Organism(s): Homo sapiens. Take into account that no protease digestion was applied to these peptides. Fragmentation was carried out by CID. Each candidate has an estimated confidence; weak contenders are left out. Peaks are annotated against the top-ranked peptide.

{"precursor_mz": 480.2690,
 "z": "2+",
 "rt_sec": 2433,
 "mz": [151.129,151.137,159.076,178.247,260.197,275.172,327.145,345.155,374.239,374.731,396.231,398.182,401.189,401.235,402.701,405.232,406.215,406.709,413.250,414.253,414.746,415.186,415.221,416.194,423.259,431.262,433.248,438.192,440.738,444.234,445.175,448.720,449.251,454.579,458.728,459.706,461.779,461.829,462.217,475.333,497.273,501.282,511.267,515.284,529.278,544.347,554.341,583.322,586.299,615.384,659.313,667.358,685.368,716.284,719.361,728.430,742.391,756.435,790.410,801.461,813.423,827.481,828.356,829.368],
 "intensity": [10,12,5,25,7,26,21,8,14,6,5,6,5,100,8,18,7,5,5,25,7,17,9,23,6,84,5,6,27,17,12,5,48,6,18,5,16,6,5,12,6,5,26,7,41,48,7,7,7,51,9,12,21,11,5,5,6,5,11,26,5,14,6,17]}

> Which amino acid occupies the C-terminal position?
K (lysine).

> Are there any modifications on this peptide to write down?
No, none to report.

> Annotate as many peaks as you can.
b2+ (159.076) | y3+ (275.172) | b3-H2O+ (327.145) | b3+ (345.155) | y4+ (374.239) | b4-H2O+ (398.182) | y8++ (401.235) | b4+ (416.194) | y5+ (431.262) | a5+ (501.282) | b5-H2O+ (511.267) | b5+ (529.278) | y6+ (544.347) | b6+ (586.299) | y7+ (615.384) | b7-H2O+ (667.358) | b7+ (685.368) | b8+ (742.391) | y8+ (801.461) | b9+ (813.423)

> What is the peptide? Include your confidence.
GTWALGVGAK
Reliability: very high, 99%

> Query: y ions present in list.
y3, y4, y5, y6, y7 and y8.

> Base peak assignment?
That peak, m/z 401.235, is y8++: the last 8 residues (WALGVGAK), charge 2+.